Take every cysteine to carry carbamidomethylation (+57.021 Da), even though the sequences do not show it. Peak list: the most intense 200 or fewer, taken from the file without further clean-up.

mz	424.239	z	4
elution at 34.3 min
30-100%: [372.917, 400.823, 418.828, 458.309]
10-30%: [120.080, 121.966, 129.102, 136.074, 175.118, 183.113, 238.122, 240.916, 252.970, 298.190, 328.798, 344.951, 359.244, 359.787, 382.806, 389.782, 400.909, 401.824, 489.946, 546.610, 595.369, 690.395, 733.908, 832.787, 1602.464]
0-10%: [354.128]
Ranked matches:
1) INSTEDRAVLHVALR [very likely, 90%]
Elemental formula: C72H124N24O23
Explained intensity: 25%
Bonds covered: 6 of 14
Organism: Rattus norvegicus
Neutral mass: 1692.927 Da
Residues the ladder does not order: I1-N2, T4-L10, A13-L14
Annotated peaks: y4 = 458.309; y12++ = 690.395; y3 = 359.244; y5++ = 298.190; y5 = 595.369; y1 = 175.118; y13++ = 733.908

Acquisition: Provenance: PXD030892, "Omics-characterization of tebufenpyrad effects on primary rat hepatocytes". Species sampled: Rattus norvegicus. Sample details: treatment: vehicle (DMSO); dose: 0 µM (1% DMSO); time: 24 h. The proteins underwent trypsin digestion. Run on Q Exactive.